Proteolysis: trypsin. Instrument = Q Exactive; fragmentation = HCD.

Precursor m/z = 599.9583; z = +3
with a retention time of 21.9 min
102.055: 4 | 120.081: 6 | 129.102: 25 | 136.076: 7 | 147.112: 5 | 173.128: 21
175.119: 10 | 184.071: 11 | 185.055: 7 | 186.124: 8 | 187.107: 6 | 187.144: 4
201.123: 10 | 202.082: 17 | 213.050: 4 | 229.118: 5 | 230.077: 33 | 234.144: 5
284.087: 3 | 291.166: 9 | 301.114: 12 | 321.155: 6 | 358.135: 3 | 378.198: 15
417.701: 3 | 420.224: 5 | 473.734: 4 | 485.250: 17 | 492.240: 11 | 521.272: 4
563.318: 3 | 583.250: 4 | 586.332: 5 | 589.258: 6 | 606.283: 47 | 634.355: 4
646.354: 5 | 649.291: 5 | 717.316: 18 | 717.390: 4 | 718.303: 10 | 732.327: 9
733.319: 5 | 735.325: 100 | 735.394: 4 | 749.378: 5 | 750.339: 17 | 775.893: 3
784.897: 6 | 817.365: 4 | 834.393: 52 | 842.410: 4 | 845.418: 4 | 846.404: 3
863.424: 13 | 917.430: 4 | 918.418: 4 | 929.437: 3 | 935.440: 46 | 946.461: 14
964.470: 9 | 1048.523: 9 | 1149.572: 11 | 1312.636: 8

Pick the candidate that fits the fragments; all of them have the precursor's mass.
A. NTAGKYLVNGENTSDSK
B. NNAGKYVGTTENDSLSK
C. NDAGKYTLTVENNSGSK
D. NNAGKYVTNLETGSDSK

Candidate C, NDAGKYTLTVENNSGSK. Matched fragment ions of the b and y series: 3 for A, 4 for B, 23 for C and 4 for D.

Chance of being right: 99%
Interpreted peaks:
* 102.055 = immonium E
* 129.102 = y1-H2O
* 136.076 = immonium Y
* 147.112 = y1
* 173.128 = int(TV-CO)
* 186.124 = int(GK)
* 201.123 = int(TV)
* 202.082 = a2
* 213.050 = b2-NH3
* 229.118 = int(VE)
* 230.077 = b2
* 234.144 = y2
* 284.087 = b3-NH3
* 291.166 = y3
* 301.114 = b3
* 358.135 = b4
* 378.198 = y4
* 417.701 = y8^2+
* 420.224 = int(AGKY)
* 473.734 = b9-H2O^2+
* 492.240 = y5
* 589.258 = y6-NH3
* 606.283 = y6
* 649.291 = b6
* 717.316 = y7-H2O
* 718.303 = y7-NH3
* 732.327 = b7-H2O
* 733.319 = b7-NH3
* 735.325 = y7
* 749.378 = y14^2+
* 750.339 = b7
* 775.893 = y15-H2O^2+
* 784.897 = y15^2+
* 817.365 = y8-NH3
* 834.393 = y8
* 842.410 = y16^2+
* 845.418 = b8-H2O
* 846.404 = b8-NH3
* 863.424 = b8
* 917.430 = y9-H2O
* 918.418 = y9-NH3
* 935.440 = y9
* 946.461 = b9-H2O
* 964.470 = b9
* 1048.523 = y10
* 1149.572 = y11
* 1312.636 = y12